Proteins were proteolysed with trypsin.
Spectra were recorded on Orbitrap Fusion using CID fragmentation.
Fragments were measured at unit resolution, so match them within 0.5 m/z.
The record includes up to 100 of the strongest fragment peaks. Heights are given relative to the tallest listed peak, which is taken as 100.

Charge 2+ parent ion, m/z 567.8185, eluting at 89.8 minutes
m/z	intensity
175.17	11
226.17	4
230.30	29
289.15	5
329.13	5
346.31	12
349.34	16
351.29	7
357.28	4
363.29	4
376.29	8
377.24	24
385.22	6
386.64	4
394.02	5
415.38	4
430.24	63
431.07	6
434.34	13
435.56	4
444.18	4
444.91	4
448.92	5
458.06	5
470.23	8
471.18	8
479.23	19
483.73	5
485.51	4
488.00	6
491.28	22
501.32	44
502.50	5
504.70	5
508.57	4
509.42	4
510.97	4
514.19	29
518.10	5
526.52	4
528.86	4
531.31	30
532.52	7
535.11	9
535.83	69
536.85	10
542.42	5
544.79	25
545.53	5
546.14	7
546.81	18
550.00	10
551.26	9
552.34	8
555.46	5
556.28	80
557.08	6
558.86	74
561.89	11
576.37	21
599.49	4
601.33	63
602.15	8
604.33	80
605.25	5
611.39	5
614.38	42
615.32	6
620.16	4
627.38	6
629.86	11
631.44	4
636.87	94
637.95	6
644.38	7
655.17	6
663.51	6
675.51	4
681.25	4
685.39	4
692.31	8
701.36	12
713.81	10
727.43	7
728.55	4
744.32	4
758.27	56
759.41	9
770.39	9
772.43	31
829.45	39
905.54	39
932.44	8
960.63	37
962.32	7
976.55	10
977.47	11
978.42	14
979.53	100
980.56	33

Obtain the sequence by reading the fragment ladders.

The precursor, m/z 567.8185 with charge state 2+, has neutral mass 1133.622 Da.

We read the y series from the C-terminus, starting from water plus a proton (19.018):
y1 175.17: +156.15 = R
y3 363.29: +188.12 = maybe G + M, or S + T; order not shown
y5 531.31: +168.02 = maybe A + P; order not shown
y6 644.38: +113.07 = L/I
y(n) 758.27: +113.89 = a gap consistent with N, or G + G
Difference between MH+ and the last y ion: 376.36 = F with the terminal +229.16

For the b series, read from the N-terminus and start from a proton (1.007):
b1 377.24: +376.23 = F with the terminal +229.16
b(n) 491.28: +114.04 = a gap consistent with N, or G + G
b(n) 604.33: +113.05 = L/I
b(n) 772.43: +168.10 = maybe A + P; order not shown
b(n) 829.45: +57.02 = G
b(n) 960.63: +131.18 = M
Between the last b ion and the whole peptide (MH+ - H2O): 155.99 = R

Reading, N- to C-terminus: [TMT6plex]-F(114.04 Da)L(168.10 Da)GMR (unresolved stretches are given as masses). Each L may be isoleucine.

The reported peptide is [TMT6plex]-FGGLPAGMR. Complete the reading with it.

114.04 = GG (calculated 114.043)
168.10 = PA (calculated 168.090)
Whole peptide: calculated 1133.622 Da, measured 1133.622.

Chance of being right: 99%
Annotation: 175.17 [y1] | 289.15 [y2-NH3] | 349.34 [a1] | 363.29 [y3] | 377.24 [b1] | 434.34 [b2 or y4] | 491.28 [b3] | 514.19 [y5-NH3] | 531.31 [y5] | 558.86 [prec-H2O^2] | 576.37 [a4] | 604.33 [b4] | 605.25 [b4 13C] | 644.38 [y6] | 701.36 [y7 or b5] | 758.27 [y8] | 759.41 [y8 13C] | 772.43 [b6] | 829.45 [b7] | 960.63 [b8]